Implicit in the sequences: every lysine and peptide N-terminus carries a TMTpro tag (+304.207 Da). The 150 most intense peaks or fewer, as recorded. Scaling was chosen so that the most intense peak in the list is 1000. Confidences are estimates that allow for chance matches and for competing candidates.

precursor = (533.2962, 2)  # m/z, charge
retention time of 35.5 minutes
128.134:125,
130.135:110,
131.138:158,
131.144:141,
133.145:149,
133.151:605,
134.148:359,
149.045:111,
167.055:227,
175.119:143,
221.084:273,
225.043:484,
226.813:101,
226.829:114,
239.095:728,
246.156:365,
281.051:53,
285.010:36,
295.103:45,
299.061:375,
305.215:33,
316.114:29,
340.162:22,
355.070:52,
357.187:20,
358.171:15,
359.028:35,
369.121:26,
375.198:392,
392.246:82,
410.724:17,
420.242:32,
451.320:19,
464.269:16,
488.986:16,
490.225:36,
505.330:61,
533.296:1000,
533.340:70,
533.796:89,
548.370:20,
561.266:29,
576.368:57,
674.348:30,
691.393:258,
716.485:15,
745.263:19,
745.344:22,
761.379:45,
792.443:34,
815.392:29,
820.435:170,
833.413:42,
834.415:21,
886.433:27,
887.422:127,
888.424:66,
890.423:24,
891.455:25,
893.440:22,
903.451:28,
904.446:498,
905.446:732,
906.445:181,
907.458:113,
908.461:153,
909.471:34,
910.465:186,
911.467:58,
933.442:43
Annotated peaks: 175.119 is y1, 246.156 is y2, 375.198 is y3, 490.225 is y4, 561.266 is y5, 674.348 is y6, 392.246 is b1, 505.330 is b2, 576.368 is b3, 691.393 is b4, 820.435 is b5, 357.187 is y3-H2O, 358.171 is y3-NH3, 548.370 is a3, 792.443 is a5, 533.296 is parent++, 316.114 is internal ADQ[Deamidated], 305.215 is cleaved tag, 128.134 is reporter ion, 130.135 is reporter ion, 131.138 is reporter ion, 131.144 is reporter ion, 133.145 is reporter ion, 133.151 is reporter ion, 134.148 is reporter ion, 533.796 is parent++ 13C
Putative peptide: SIADQ[Deamidated]AR (0.99)
Elemental formula: C38[13C]7H77N11[15N]2O16 | Precursor mass error: -0.8 ppm | Bonds covered: 6 of 6 | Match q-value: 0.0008 | Residues the ladder does not order: none

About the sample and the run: The sample was digested using trypsin. The instrument in this experiment was Orbitrap Fusion Lumos.